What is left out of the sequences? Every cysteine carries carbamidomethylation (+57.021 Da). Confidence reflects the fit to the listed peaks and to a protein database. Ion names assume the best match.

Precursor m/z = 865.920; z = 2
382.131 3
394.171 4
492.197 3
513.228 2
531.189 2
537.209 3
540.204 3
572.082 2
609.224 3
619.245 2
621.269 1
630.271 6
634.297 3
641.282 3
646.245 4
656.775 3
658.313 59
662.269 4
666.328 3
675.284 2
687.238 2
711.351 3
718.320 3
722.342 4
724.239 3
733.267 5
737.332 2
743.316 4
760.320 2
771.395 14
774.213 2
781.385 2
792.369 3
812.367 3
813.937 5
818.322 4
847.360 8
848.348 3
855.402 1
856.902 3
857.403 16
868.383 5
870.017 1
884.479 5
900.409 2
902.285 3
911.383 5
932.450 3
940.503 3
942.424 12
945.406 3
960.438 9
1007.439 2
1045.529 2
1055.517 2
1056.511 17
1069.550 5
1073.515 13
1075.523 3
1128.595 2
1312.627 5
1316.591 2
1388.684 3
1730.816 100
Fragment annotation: precursor at 1730.816, y6 at 658.313, b10-17 at 1056.511, precursor-17(2+) at 857.403, y7 at 771.395, b10 at 1073.515, b9-18 at 942.424, b9 at 960.438, b8 at 847.360, y12 at 1312.627, y8 at 884.479, y10 at 1069.550, b6 at 662.269, y13(2+) at 722.342, precursor-18(2+) at 856.902, y6-17 at 641.282, a10 at 1045.529, b10-18 at 1055.517
Peptide call: SLSMNEGQIIPNENGK, highly likely, 90%
Modifications: none | Molecular formula: C71H119N21O27S | Calculated monoisotopic mass: 1729.8305 Da | Bond coverage: 6 of 15 | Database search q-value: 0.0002 | Neutral mass: 1729.825 Da | Residues whose order the peaks leave open: S1-S3, N5-E6, G7-Q8, P11-K16

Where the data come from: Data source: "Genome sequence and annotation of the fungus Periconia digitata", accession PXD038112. organism=Periconia digitata. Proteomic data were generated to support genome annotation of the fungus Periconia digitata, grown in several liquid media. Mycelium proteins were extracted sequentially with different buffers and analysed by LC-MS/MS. Sample conditions: strain: Y3 (CNCM I-4278); material: mycelium. Proteins were digested with trypsin. MS used: timsTOF Pro.